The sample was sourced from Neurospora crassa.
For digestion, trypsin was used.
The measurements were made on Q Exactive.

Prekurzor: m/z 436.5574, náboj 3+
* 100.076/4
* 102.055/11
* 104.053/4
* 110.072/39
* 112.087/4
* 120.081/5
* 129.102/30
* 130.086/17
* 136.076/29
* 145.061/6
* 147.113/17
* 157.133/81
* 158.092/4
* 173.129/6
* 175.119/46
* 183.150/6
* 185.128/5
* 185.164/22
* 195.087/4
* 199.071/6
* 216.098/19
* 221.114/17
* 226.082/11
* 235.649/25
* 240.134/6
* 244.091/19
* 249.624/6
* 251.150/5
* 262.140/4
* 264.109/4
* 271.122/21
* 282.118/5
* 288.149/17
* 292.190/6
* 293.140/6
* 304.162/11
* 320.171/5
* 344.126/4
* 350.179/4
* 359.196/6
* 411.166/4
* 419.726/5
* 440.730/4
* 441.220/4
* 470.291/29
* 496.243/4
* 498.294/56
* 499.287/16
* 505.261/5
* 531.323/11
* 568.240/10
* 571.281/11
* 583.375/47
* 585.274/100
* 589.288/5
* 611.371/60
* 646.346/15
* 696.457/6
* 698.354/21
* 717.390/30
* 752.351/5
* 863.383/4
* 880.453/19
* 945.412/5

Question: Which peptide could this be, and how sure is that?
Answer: ALNEYADRLDK (99%)

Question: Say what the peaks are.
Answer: 147.113 is y1 +K, 262.140 is y2 +D, 531.323 is y4 +RL, 646.346 is y5 +D, 717.390 is y6 +A, 359.196 is y6++, 880.453 is y7 +Y, 440.730 is y7++, 185.128 is b2 +AL, 129.102 is y1-H2O, 130.086 is y1-NH3, 496.243 is y8-H2O++, 157.133 is a2, 102.055 is imm E, 112.087 is imm R-NH3, 136.076 is imm Y

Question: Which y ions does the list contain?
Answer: y1, y2, y4, y5, y6 and y7.

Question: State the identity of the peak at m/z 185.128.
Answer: The signal at m/z 185.128 is annotated b2: the first 2 residues (AL), charge 1+.

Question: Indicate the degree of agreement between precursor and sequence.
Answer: A theoretical m/z of 436.5579 puts the error at -1.0 ppm.